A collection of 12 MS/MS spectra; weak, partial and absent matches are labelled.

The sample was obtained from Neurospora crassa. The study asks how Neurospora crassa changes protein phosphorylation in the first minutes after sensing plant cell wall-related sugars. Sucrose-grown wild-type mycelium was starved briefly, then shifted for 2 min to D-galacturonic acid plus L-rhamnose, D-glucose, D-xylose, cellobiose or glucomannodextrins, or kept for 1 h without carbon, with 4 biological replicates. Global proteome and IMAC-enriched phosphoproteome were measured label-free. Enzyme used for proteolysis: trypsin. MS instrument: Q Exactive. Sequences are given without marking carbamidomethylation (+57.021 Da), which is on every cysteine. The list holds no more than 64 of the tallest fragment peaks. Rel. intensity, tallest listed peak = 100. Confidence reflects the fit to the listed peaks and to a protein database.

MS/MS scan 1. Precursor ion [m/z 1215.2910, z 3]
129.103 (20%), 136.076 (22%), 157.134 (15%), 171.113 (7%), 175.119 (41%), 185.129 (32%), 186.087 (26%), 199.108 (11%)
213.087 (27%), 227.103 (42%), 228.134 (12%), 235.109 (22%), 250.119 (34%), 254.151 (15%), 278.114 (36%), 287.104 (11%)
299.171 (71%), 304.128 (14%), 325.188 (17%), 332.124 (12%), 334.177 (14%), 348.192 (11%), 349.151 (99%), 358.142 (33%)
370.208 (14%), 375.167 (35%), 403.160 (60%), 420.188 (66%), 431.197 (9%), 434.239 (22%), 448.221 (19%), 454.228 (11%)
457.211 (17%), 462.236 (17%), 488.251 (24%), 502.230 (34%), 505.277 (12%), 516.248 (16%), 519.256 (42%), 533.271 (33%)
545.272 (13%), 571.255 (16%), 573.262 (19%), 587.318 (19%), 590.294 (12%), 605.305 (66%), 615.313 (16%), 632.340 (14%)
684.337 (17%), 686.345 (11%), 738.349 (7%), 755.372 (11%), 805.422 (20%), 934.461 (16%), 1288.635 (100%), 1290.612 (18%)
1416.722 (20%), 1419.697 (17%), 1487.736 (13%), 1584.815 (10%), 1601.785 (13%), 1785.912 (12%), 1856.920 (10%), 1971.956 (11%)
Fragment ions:
m/z 175.119: y1 +R
m/z 605.305: y5
m/z 805.422: y7 +SL
m/z 934.461: y8 +E
m/z 1288.635: y11 +PAW
m/z 1416.722: y12 +K
m/z 1601.785: y14 +NA
m/z 1785.912: y16 +AL
m/z 1971.956: y18 +N[Deamidated]A
m/z 185.129: b2 +IA
m/z 299.171: b3 +N
m/z 462.236: b4 +Y
m/z 533.271: b5 +A
m/z 632.340: b6 +V
m/z 1487.736: b14
m/z 516.248: b5-NH3
m/z 615.313: b6-NH3
m/z 686.345: b7-NH3
m/z 157.134: a2
m/z 434.239: a4
m/z 505.277: a5
m/z 334.177: YAV internal
m/z 349.151: ANY internal
m/z 358.142: PEM internal
m/z 370.208: AALN internal
m/z 403.160: WES internal
m/z 420.188: ANYA internal
m/z 448.221: NYAV internal
m/z 457.211: PEMV internal
m/z 571.255: PEMVN internal
m/z 684.337: PEMVNL internal
m/z 136.076: immonium Y
Matches: {"IANYAVATPEMVNLAIN[Deamidated]AALNAKPAWESLPFADR with an M+1 precursor": 0.35, "IANYAVATPEMVN[Deamidated]LAINAALNAKPAWESLPFADR with an M+1 precursor": 0.30, "IANYAVATPEMVNLAINAALNAKPAWESLPFADR with an M+2 precursor": 0.25}
The extra dalton could be deamidation or an isotope peak.
Organism: Neurospora crassa

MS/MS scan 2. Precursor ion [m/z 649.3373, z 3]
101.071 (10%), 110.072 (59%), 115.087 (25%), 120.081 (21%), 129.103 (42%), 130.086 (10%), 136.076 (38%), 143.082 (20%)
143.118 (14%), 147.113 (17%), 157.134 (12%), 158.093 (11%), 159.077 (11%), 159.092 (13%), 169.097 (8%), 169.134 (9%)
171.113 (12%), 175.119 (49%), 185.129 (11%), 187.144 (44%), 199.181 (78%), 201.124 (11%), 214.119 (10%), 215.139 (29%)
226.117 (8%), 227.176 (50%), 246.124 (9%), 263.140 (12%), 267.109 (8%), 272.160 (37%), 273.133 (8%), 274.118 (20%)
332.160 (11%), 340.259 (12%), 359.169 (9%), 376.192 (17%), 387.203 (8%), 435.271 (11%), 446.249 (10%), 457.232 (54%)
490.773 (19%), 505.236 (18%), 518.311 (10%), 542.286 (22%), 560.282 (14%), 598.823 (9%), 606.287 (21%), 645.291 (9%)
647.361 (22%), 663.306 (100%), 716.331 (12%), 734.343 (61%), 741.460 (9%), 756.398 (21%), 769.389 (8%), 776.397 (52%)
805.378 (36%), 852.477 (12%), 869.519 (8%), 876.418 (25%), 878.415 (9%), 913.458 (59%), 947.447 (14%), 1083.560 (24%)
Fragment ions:
m/z 175.119: y1 +R
m/z 376.192: y3 +NS
m/z 505.236: y4 +E
m/z 606.287: y5 +T
m/z 663.306: y6 +G
m/z 332.160: y6(2+)
m/z 734.343: y7 +A
m/z 805.378: y8 +A
m/z 876.418: y9 +A
m/z 947.447: y10 +A
m/z 560.282: y12(2+) +TA
m/z 227.176: b2 +LI
m/z 340.259: b3 +L
m/z 158.093: y1-NH3
m/z 359.169: y3-NH3
m/z 645.291: y6-H2O
m/z 716.331: y7-H2O
m/z 199.181: a2
m/z 214.119: AAA internal
m/z 101.071: immonium Q
Matches: {"LILAEQASTAAAAAGTENSR with an M+1 precursor": 0.98}
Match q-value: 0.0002 | Organism: Neurospora crassa

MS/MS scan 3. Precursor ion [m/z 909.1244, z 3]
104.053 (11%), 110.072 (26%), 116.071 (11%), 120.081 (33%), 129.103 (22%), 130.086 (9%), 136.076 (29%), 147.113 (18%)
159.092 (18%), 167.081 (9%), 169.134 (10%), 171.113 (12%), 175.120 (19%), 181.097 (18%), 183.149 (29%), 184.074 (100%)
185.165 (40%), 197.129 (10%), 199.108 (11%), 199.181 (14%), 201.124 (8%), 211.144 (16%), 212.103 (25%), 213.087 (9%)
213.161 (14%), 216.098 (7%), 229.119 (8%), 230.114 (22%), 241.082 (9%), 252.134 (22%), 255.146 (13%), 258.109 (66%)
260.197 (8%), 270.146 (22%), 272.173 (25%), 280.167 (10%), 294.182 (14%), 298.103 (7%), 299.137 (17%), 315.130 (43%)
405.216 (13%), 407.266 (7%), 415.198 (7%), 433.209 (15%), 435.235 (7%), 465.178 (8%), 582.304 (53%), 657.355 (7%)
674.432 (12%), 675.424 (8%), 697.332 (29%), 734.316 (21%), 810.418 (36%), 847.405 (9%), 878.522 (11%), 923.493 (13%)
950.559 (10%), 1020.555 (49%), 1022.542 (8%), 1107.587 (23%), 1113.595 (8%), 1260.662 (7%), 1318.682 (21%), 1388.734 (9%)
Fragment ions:
m/z 175.120: y1 +R
m/z 272.173: y2 +P
m/z 435.235: y3 +Y
m/z 582.304: y4 +F
m/z 697.332: y5 +D
m/z 810.418: y6 +I
m/z 923.493: y7 +I
m/z 1020.555: y8 +P
m/z 1107.587: y9 +S
m/z 1318.682: y11 +PN
m/z 213.161: b2 +IV
m/z 255.146: y2-NH3
m/z 185.165: a2
m/z 252.134: PTA-H2O internal
m/z 270.146: PTA internal
m/z 299.137: PNS internal
m/z 415.198: WDL internal
m/z 433.209: PTAY internal
m/z 465.178: YWD internal
m/z 734.316: PTAYWD internal
m/z 104.053: immonium M
m/z 120.081: immonium F
m/z 136.076: immonium Y
m/z 159.092: immonium W
Matches: {"IVPTAYWDLMTNPNSPIIDFYPR with an M+2 precursor": 0.90, "IVPTAYWDLMTN[Deamidated]PNSPIIDFYPR with an M+1 precursor": 0.05}
The extra dalton could be deamidation or an isotope peak.
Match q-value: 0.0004 | Organism: Neurospora crassa

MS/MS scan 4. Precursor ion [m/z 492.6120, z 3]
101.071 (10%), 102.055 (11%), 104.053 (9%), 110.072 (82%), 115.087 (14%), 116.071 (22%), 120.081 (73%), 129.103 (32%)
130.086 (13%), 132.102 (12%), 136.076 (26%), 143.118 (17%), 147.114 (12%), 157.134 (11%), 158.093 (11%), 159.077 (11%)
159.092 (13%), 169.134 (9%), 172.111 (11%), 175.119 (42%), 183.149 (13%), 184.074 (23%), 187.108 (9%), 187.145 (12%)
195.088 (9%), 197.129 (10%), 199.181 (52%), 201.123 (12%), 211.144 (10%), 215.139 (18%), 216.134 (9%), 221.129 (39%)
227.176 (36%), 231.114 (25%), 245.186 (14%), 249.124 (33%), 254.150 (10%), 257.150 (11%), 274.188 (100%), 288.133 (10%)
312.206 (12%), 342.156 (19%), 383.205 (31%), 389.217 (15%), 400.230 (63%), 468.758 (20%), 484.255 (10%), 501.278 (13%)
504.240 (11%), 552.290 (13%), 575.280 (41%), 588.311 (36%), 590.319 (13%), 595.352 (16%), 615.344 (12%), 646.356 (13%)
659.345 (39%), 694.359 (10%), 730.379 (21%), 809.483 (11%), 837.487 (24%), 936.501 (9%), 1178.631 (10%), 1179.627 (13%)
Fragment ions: -
Matches: unidentified

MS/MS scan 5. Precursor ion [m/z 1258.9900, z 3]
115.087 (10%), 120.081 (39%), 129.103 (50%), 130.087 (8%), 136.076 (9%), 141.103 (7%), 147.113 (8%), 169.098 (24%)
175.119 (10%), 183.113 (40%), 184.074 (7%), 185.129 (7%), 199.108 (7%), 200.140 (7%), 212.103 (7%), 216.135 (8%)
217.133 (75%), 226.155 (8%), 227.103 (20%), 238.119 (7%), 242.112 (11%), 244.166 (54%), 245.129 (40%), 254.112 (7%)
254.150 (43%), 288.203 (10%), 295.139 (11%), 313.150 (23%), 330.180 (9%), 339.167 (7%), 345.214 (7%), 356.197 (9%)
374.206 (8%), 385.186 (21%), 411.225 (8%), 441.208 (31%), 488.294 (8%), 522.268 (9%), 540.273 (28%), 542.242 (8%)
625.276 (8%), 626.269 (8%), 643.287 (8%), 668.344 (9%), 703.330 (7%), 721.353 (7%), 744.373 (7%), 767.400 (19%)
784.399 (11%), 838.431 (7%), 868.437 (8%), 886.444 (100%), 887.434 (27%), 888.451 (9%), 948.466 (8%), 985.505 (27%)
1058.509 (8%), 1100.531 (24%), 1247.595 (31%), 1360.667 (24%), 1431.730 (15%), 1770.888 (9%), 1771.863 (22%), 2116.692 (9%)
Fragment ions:
m/z 147.113: y1 +K
m/z 244.166: y2 +P
m/z 345.214: y3 +T
m/z 886.444: y9
m/z 985.505: y10 +V
m/z 1100.531: y11 +D
m/z 1247.595: y12 +F
m/z 1360.667: y13 +L
m/z 1431.730: y14 +A
m/z 1770.888: y17 +PEI
m/z 129.103: y1-H2O
m/z 130.087: y1-NH3
m/z 226.155: y2-H2O
m/z 868.437: y9-H2O
m/z 183.113: b2-H2O
m/z 254.150: b3-H2O
m/z 242.112: PGS internal
m/z 313.150: PGSA internal
m/z 411.225: PEIA internal
m/z 441.208: PGSAQ internal
m/z 540.273: PGSAQV internal
m/z 120.081: immonium F
Matches: {"LSAPFPGSAQVGAVATGFSKEPEIALFDVPNMGAATPK with an M+2 precursor": 0.85}
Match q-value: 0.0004 | Organism: Neurospora crassa

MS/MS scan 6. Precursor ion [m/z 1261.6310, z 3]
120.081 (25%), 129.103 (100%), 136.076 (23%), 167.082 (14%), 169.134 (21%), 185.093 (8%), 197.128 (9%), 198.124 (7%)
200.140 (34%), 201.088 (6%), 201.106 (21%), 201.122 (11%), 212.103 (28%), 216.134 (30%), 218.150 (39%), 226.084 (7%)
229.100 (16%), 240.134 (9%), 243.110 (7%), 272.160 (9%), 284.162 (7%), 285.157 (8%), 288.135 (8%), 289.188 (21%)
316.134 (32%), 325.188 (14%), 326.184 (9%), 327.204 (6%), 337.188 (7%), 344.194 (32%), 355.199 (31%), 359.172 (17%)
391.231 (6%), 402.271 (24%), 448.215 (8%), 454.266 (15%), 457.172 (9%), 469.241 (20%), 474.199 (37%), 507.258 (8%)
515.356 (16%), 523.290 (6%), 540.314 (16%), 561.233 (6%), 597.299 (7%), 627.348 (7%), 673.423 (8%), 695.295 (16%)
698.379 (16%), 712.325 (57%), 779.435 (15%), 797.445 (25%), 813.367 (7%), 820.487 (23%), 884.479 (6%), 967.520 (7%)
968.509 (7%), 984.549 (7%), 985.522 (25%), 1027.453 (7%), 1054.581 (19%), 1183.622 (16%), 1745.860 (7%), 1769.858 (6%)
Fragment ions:
m/z 218.150: y2 +KA
m/z 289.188: y3 +A
m/z 402.271: y4 +L
m/z 515.356: y5 +L
m/z 673.423: y7 +SA
m/z 820.487: y8 +F
m/z 1054.581: y10 +AY
m/z 1183.622: y11 +E
m/z 325.188: b3 +QPV
m/z 200.140: y2-H2O
m/z 201.122: y2-NH3
m/z 272.160: y3-NH3
m/z 1769.858: y34-NH3(2+)
m/z 198.124: a2
m/z 284.162: PVS internal
m/z 316.134: PMS internal
m/z 355.199: PVSA internal
m/z 359.172: PNF internal
m/z 454.266: PVSAV internal
m/z 474.199: PNFD internal
m/z 120.081: immonium F
m/z 136.076: immonium Y
Matches: {"QPVSAVSTPSGQTVNQDPMSPNFDIEAYFSALLAKA with an M+2 precursor": 0.70, "QPVSAVSTPSGQTVN[Deamidated]QDPMSPNFDIEAYFSALLAKA with an M+1 precursor": 0.05, "QPVSAVSTPSGQTVNQDPMSPN[Deamidated]FDIEAYFSALLAKA with an M+1 precursor": 0.05}
The extra dalton could be deamidation or an isotope peak.
Organism: Neurospora crassa

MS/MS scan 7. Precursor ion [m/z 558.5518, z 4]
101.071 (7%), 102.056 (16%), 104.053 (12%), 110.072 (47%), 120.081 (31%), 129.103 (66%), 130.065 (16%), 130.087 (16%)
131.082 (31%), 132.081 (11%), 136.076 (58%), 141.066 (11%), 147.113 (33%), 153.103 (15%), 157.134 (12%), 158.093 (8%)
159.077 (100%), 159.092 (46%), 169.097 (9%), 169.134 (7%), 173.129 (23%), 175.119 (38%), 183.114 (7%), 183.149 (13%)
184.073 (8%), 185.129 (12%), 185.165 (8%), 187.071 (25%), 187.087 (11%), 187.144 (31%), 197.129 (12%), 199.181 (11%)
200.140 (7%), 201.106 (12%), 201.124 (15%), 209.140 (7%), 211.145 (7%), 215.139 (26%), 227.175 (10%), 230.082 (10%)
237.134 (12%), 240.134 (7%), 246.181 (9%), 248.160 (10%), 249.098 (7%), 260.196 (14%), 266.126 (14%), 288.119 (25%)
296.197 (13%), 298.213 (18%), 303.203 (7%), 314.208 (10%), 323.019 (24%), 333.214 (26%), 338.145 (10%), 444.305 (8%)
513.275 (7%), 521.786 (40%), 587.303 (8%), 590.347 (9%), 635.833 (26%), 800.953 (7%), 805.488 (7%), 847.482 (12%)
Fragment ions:
m/z 147.113: y1 +K
m/z 248.160: y2 +T
m/z 590.347: y5 +DKV
m/z 847.482: y7 +EK
m/z 800.953: y14(2+)
m/z 187.071: b2 +DA
m/z 129.103: y1-H2O
m/z 130.087: y1-NH3
m/z 159.077: a2
m/z 266.126: GAH internal
m/z 102.056: immonium E
m/z 110.072: immonium H
m/z 136.076: immonium Y
m/z 159.092: immonium W
Matches: {"DALSGWGAHVYIIEKDKVTK with an M+1 precursor": 0.85}
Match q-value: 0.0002 | Organism: Neurospora crassa

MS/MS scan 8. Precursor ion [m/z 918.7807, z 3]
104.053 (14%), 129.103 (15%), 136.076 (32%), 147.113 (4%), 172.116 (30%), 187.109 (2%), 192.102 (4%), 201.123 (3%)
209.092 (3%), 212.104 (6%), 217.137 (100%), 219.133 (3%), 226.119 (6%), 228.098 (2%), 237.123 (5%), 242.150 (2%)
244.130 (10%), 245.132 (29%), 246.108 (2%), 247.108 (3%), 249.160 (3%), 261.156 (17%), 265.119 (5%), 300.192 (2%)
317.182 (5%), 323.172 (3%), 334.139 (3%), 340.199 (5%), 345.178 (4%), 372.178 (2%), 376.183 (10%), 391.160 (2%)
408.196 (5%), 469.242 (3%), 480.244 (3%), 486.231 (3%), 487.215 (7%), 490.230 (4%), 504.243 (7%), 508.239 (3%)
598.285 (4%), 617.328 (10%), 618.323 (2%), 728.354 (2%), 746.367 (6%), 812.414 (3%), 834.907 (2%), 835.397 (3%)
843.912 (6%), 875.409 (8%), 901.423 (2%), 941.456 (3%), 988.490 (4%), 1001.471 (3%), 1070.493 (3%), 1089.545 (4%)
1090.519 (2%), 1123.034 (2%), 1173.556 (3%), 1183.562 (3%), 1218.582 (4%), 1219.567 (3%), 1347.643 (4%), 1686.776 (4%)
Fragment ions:
m/z 147.113: y1 +K
m/z 261.156: y2 +N
m/z 376.183: y3 +D
m/z 504.243: y4 +Q
m/z 617.328: y5 +L
m/z 746.367: y6 +E
m/z 875.409: y7 +E
m/z 988.490: y8 +L
m/z 1089.545: y9 +T
m/z 1218.582: y10 +E
m/z 1347.643: y11 +E
m/z 843.912: y14(2+) +PNK
m/z 901.423: y15(2+) +D
m/z 1001.471: y17(2+) +IS
m/z 1123.034: y20(2+) +SGV
m/z 1173.556: y21(2+) +T
m/z 245.132: b2 +MI
m/z 408.196: b3 +Y
m/z 129.103: y1-H2O
m/z 244.130: y2-NH3
m/z 486.231: y4-H2O
m/z 487.215: y4-NH3
m/z 728.354: y6-H2O
m/z 834.907: y14-H2O(2+)
m/z 835.397: y14-NH3(2+)
m/z 217.137: a2
m/z 201.123: IS internal
m/z 212.104: PN internal
m/z 228.098: TSG-H2O internal
m/z 237.123: YT-CO internal
m/z 242.150: LQ internal
m/z 246.108: TSG internal
m/z 247.108: YT-H2O internal
m/z 265.119: YT internal
m/z 300.192: VIS internal
m/z 340.199: PNK internal
m/z 345.178: TSGV internal
m/z 372.178: LEE internal
m/z 469.242: PNKE internal
m/z 598.285: PNKEE internal
m/z 104.053: immonium M
m/z 136.076: immonium Y
Matches: {"MIYTSGVISDPNKEETLEELQDNK with an M+1 precursor": 0.99}
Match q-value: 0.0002 | Organism: Neurospora crassa

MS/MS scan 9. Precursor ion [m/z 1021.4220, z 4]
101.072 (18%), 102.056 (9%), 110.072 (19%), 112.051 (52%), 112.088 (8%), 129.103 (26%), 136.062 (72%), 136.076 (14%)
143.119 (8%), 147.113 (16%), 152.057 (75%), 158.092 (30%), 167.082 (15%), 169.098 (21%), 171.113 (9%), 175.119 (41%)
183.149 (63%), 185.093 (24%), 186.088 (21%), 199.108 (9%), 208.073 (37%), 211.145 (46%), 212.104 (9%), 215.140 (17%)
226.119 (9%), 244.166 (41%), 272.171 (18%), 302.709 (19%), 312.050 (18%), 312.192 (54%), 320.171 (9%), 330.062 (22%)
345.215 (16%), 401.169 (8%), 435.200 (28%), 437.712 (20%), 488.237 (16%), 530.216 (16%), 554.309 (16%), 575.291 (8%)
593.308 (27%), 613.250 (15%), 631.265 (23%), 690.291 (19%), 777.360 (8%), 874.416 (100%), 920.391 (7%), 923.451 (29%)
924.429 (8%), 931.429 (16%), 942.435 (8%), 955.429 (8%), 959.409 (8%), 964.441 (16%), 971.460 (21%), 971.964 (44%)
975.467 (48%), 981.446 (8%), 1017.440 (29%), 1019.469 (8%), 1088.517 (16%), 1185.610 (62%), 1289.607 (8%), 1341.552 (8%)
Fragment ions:
m/z 147.113: y1 +K
m/z 244.166: y2 +P
m/z 345.215: y3 +T
m/z 777.360: y7
m/z 874.416: y8 +P
m/z 437.712: y8(2+)
m/z 975.467: y9 +T
m/z 488.237: y9(2+)
m/z 1185.610: y11 +PI
m/z 593.308: y11(2+)
m/z 320.171: b2 +RY
m/z 435.200: b3 +D
m/z 129.103: y1-H2O
m/z 690.291: b6-H3PO4
m/z 312.192: TPI internal
m/z 401.169: TPSD internal
m/z 101.072: immonium Q
m/z 102.056: immonium E
m/z 110.072: immonium H
m/z 112.088: immonium R-NH3
m/z 136.076: immonium Y
Matches: {"RYDAS[Phospho]DS[Phospho]EEGDGITTGPSHPSMESQTPITPSDTETPK with an M+2 precursor": 0.25, "RYDAS[Phospho]DSEEGDGITTGPSHPSMESQT[Phospho]PITPSDTETPK with an M+2 precursor": 0.10, "RYDASDS[Phospho]EEGDGITTGPSHPSMESQT[Phospho]PITPSDTETPK with an M+2 precursor": 0.10, "RYDAS[Phospho]DSEEGDGITTGPSHPSMES[Phospho]QTPITPSDTETPK with an M+2 precursor": 0.05}
The site of the modification is ambiguous.

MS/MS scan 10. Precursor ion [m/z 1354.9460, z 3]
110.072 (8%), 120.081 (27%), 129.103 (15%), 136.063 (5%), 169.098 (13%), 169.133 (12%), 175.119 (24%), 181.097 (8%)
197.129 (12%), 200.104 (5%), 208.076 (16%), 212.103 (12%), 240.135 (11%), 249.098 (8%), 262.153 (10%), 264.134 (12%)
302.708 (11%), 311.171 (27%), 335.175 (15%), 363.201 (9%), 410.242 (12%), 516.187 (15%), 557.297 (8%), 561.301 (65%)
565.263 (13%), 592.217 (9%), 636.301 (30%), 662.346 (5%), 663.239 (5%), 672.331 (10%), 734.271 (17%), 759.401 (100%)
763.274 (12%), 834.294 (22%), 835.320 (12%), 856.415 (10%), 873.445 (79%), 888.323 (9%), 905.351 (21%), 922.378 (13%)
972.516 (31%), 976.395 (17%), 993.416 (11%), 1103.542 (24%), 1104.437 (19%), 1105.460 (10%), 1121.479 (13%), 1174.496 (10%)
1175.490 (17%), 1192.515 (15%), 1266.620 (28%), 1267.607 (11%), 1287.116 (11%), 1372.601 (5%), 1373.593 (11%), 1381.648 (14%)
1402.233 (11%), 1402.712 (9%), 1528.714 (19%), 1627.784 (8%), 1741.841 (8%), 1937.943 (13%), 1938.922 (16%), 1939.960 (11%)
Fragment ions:
m/z 175.119: y1 +R
m/z 262.153: y2 +S
m/z 363.201: y3 +T
m/z 561.301: y5 +PT
m/z 662.346: y6 +T
m/z 759.401: y7 +P
m/z 873.445: y8 +N
m/z 972.516: y9 +V
m/z 1266.620: y11 +YM
m/z 1381.648: y12 +D
m/z 1528.714: y13 +F
m/z 1627.784: y14 +V
m/z 1741.841: y15 +N
m/z 1937.943: y17 +PV
m/z 922.378: b9
m/z 993.416: b10 +A
m/z 1121.479: b11 +Q
m/z 1192.515: b12 +A
m/z 856.415: y8-NH3
m/z 1287.116: y24-H3PO4(2+)
m/z 249.098: b2-NH3
m/z 592.217: b5-NH3
m/z 763.274: b7-NH3
m/z 905.351: b9-NH3
m/z 976.395: b10-NH3
m/z 1104.437: b11-NH3
m/z 1174.496: b12-H2O
m/z 1175.490: b12-NH3
m/z 1372.601: b14-H2O
m/z 1373.593: b14-NH3
m/z 169.098: AP internal
m/z 169.133: PV-CO internal
m/z 197.129: PV internal
m/z 200.104: AQ internal
m/z 212.103: NP internal
m/z 311.171: PVN internal
m/z 410.242: PVNV internal
m/z 663.239: PPS[Phospho]ATE internal
m/z 110.072: immonium H
m/z 120.081: immonium F
Matches: {"QHDNNGNAAAQAPTPPS[Phospho]ATEAPVNVFDYMVNPTPTTSR with an M+2 precursor": 0.50, "QHDNNGNAAAQAPTPPSAT[Phospho]EAPVNVFDYMVNPTPTTSR with an M+2 precursor": 0.30, "QHDNNGNAAAQAPT[Phospho]PPSATEAPVNVFDYMVNPTPTTSR with an M+2 precursor": 0.15}
The site of the modification is ambiguous.
Organism: Neurospora crassa

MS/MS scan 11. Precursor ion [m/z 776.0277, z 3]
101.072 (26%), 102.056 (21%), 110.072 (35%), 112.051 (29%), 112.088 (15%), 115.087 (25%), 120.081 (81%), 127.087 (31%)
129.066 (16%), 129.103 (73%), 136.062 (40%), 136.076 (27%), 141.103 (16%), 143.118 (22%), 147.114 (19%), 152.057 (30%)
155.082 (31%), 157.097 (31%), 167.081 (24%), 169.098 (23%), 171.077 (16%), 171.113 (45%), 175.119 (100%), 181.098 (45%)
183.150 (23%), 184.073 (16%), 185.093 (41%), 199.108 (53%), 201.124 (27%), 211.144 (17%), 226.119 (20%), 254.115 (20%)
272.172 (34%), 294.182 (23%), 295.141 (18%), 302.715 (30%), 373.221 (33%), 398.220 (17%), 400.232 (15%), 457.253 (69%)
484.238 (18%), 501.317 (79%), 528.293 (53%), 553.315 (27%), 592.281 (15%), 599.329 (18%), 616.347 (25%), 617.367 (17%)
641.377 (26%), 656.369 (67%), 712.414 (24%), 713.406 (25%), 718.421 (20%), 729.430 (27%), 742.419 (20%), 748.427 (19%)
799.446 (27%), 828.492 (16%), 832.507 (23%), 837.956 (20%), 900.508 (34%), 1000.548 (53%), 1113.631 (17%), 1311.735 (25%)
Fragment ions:
m/z 175.119: y1 +R
m/z 373.221: y3 +PT
m/z 501.317: y4 +K
m/z 616.347: y5 +D
m/z 729.430: y6 +I
m/z 828.492: y7 +V
m/z 1000.548: y9 +GD
m/z 1113.631: y10 +I
m/z 1311.735: y12 +PT
m/z 656.369: y12(2+)
m/z 599.329: y11-NH3(2+)
m/z 102.056: a1
m/z 112.088: immonium R-NH3
Matches: {"EGSS[Phospho]DSNSGIPTIGDVIDKPTR with an M+1 precursor": 0.30, "EGS[Phospho]SDSNSGIPTIGDVIDKPTR with an M+1 precursor": 0.25, "EGSSDS[Phospho]NSGIPTIGDVIDKPTR with an M+1 precursor": 0.20, "EGSSDSNS[Phospho]GIPTIGDVIDKPTR with an M+1 precursor": 0.10}
The site of the modification is ambiguous.
Organism: Neurospora crassa

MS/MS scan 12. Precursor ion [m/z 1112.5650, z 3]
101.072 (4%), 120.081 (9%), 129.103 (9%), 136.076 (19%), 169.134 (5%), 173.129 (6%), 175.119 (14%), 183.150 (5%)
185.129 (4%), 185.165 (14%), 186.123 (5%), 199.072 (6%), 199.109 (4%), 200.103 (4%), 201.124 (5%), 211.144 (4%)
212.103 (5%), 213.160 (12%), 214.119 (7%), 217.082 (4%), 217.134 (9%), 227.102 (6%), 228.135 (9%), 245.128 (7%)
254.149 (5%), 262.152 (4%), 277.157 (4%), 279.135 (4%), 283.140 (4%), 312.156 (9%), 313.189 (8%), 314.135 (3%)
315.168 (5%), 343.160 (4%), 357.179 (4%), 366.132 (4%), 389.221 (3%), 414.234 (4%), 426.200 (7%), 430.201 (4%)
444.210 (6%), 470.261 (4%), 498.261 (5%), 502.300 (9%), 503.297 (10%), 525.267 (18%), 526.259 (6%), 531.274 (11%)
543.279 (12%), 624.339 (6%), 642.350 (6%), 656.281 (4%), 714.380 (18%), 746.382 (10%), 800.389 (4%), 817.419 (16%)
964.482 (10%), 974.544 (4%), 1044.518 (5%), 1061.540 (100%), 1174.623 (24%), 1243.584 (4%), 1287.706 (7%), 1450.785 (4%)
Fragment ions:
m/z 175.119: y1 +R
m/z 262.152: y2 +S
m/z 503.297: y4 +QL
m/z 746.382: y6 +NE
m/z 817.419: y7 +A
m/z 964.482: y8 +F
m/z 1061.540: y9 +P
m/z 531.274: y9(2+)
m/z 1174.623: y10 +L
m/z 1287.706: y11 +I
m/z 1450.785: y12 +Y
m/z 217.082: b2 +ES
m/z 444.210: b4 +IN
m/z 543.279: b5 +V
m/z 642.350: b6 +V
m/z 245.128: y2-NH3
m/z 800.389: y7-NH3
m/z 1044.518: y9-NH3
m/z 199.072: b2-H2O
m/z 312.156: b3-H2O
m/z 426.200: b4-H2O
m/z 525.267: b5-H2O
m/z 526.259: b5-NH3
m/z 624.339: b6-H2O
m/z 173.129: SI-CO internal
m/z 183.150: LP-CO internal
m/z 185.165: VI-CO internal
m/z 186.123: NV-CO internal
m/z 200.103: AQ internal
m/z 201.124: SI internal
m/z 211.144: LP internal
m/z 213.160: VI internal
m/z 214.119: NV internal
m/z 228.135: IN internal
m/z 277.157: YI internal
m/z 313.189: NVV internal
m/z 315.168: SIN internal
m/z 343.160: NID internal
m/z 357.179: IEN internal
m/z 366.132: SDY internal
m/z 414.234: SINV internal
m/z 470.261: IENI internal
m/z 101.072: immonium Q
m/z 120.081: immonium F
m/z 136.076: immonium Y
Matches: {"ESINVVIENIDKEAQSDYILPFANEQLSR with an M+1 precursor": 0.85, "ESINVVIEN[Deamidated]IDKEAQSDYILPFANEQLSR": 0.10}
The extra dalton could be deamidation or an isotope peak.
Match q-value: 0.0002 | Organism: Neurospora crassa